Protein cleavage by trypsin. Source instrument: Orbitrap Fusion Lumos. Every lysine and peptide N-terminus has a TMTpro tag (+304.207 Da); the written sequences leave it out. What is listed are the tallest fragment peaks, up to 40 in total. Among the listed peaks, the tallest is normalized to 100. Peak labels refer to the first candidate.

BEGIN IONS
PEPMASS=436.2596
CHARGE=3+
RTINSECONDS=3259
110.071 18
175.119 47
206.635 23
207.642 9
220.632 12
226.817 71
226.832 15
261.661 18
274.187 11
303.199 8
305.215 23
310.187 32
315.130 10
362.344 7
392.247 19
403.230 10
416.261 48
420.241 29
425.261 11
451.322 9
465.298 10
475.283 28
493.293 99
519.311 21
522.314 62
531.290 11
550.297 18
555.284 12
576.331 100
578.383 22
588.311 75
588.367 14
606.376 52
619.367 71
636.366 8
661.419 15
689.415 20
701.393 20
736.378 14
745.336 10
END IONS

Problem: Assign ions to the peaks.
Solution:
175.119: y1 +R
274.187: y2 +V
416.261: y4 +AA
531.290: y5 +D
588.311: y6 +G
701.393: y7 +I
392.247: b1 +S
493.293: b2 +T
606.376: b3 +I
475.283: b2-18
588.367: b3-18
465.298: a2
578.383: a3
315.130: int GDAA
305.215: whole tag

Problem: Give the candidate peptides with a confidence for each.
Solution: STIIGDAAVR [confident]
Apparently also in the isolation window: DVGIPPHLR/3 at m/z 436.60, with y3 425.261, b2 519.311, y4 522.314, b3 576.331, y5 619.367, b4 689.415